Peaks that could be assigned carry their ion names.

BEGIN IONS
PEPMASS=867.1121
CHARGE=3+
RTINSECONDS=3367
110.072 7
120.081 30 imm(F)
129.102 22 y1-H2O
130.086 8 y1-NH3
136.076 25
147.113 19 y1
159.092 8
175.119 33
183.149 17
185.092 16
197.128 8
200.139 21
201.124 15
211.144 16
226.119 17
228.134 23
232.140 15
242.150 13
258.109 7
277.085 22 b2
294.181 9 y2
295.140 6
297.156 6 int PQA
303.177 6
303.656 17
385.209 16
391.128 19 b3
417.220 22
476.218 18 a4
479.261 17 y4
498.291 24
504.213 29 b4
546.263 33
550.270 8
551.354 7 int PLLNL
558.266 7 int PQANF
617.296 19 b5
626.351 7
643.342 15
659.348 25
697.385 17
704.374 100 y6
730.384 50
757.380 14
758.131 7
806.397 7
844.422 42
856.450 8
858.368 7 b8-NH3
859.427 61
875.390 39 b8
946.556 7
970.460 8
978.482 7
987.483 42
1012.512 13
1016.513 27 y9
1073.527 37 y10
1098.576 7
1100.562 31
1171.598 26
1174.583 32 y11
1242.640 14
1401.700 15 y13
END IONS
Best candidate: M[+15.9949]ENILSGNPLLNLTGPSQPQANFK
Posterior probability: 0.99
Chemical formula: C113H183N31O37S
Precursor mass error: +1.3 ppm
Intensity explained: 39%
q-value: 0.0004
Protein: Spliceosome-associated protein CWC15 homolog (CWC15, Q9P013)

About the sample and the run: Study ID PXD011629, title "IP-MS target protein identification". Sample details: material: SDS-PAGE gel band of immunoprecipitate; treatment: immunoprecipitation with monoclonal antibody; extract: antibody pull-down, in-gel digest. For digestion, trypsin was used. Fragmentation method: HCD.